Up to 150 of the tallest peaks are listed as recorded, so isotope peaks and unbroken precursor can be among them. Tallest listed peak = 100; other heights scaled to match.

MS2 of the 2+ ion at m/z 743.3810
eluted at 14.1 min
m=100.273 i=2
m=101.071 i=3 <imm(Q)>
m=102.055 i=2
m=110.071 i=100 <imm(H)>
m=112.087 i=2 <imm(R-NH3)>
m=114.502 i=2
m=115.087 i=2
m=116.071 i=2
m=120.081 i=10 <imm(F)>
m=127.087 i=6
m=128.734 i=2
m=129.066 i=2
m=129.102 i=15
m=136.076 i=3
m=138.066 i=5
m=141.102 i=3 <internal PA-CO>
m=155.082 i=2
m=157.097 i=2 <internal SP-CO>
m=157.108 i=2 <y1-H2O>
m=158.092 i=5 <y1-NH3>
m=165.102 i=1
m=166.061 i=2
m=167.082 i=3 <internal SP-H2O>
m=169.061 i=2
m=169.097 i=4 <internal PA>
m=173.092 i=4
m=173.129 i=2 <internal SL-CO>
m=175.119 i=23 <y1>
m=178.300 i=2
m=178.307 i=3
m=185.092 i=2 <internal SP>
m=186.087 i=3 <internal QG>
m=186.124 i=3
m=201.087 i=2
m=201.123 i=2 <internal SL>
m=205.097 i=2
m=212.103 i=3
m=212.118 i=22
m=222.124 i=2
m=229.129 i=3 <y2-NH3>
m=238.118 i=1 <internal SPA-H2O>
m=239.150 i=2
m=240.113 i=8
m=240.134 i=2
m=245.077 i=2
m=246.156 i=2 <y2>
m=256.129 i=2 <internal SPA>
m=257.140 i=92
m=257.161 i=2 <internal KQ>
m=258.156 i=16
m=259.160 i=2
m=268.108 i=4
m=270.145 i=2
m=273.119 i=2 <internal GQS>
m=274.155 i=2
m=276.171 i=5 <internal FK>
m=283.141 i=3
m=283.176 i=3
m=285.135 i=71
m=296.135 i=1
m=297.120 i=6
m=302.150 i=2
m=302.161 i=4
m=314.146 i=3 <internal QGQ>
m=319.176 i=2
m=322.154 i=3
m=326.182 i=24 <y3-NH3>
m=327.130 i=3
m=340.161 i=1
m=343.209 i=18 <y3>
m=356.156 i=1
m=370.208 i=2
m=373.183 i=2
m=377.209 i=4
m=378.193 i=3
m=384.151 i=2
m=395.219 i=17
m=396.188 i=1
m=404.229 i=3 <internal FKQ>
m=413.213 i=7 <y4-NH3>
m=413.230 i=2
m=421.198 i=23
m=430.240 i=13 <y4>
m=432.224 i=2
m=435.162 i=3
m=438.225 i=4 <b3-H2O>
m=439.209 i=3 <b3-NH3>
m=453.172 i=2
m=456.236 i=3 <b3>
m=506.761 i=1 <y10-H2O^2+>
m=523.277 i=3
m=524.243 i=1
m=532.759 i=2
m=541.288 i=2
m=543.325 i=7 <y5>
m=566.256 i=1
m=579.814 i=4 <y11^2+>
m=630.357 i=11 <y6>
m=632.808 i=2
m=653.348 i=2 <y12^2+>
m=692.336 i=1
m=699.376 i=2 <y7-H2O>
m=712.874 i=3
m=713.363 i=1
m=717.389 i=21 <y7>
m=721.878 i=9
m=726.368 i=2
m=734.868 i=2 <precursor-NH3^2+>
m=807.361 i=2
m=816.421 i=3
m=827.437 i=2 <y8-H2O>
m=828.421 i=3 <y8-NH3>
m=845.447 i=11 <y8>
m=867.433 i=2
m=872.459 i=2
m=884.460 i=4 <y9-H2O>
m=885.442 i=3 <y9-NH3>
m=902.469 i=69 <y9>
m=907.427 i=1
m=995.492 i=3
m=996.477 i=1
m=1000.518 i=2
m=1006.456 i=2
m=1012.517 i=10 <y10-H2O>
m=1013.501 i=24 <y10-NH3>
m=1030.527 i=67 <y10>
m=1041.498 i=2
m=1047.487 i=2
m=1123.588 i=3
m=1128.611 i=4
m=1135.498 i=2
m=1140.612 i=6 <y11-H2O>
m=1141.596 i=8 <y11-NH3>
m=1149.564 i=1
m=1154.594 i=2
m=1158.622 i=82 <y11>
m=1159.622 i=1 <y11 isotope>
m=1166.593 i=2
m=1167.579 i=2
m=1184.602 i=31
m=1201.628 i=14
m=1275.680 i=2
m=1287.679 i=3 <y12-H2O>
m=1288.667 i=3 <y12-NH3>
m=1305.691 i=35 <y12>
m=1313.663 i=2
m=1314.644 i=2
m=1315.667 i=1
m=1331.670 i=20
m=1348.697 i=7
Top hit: (carb)-HFKQGQSSLSPAR
Probability: 45%
Other contenders: HFK(carb)QGQSSLSPAR, probability 40%
Positional isomers that this scan does not fully resolve.
Protein: Basement membrane-specific heparan sulfate proteoglycan core protein (O3P69_003490, A0AAW0UMJ9); Residues: 516-528

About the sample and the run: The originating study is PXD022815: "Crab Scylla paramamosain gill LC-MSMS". Sample species: Scylla paramamosain. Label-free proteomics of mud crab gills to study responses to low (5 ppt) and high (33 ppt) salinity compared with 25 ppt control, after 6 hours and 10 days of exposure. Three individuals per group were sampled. Digestion was done with trypsin. Mass spectrometer: Orbitrap Fusion Lumos. Fragmentation method: HCD.